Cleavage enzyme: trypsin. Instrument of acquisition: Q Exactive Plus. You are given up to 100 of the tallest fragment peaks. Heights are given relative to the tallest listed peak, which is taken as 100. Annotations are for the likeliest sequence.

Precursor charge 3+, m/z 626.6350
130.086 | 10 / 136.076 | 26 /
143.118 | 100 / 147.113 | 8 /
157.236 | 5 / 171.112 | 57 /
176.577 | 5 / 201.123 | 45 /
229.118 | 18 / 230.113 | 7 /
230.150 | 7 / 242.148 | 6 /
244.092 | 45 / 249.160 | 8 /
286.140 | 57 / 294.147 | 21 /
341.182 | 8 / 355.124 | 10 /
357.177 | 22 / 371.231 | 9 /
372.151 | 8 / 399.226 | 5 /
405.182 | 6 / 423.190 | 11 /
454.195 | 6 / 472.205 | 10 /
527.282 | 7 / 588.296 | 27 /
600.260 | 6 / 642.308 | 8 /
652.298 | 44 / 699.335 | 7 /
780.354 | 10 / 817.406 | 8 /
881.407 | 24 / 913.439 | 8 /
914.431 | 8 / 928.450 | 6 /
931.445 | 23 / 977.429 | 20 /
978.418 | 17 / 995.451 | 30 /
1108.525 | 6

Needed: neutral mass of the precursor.
First m/z − 1.00728, then × 3: 1876.883 Da.

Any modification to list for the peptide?
Yes, this peptide has oxidation on M15.

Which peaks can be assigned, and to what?
| m/z | ion |
|---|---|
| 147.11 | y1 |
| 294.15 | y2 |
| 423.19 | y3 |
| 652.30 | y5 |
| 780.35 | y6 |
| 881.41 | y7 |
| 995.45 | y8 |
| 1108.53 | y9 |
| 171.11 | b2 |
| 286.14 | b3 |
| 399.23 | b4 |
| 527.28 | b5 |
| 642.31 | b6 |
| 130.09 | y1-NH3 |
| 230.15 | y2-CH4SO |
| 405.18 | y3-H2O |
| 588.30 | y5-CH4SO |
| 817.41 | y7-CH4SO |
| 931.45 | y8-CH4SO |
| 977.43 | y8-H2O |
| 978.42 | y8-NH3 |
| 143.12 | a2 |
| 371.23 | a4 |
| 201.12 | int DL-CO |
| 229.12 | int DL |
| 230.11 | int TQ |
| 242.15 | int LQ |
| 244.09 | int QD |
| 357.18 | int DLQ |
| 372.15 | int QDQ |
| 472.21 | int DLQD |

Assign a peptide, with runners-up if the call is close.
AVDLQDQINTQTQEM(+15.99)K
Match confidence: 99%

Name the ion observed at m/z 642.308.
The identity of the m/z 642.308 peak is b6: the first 6 residues (AVDLQD), charge 1+.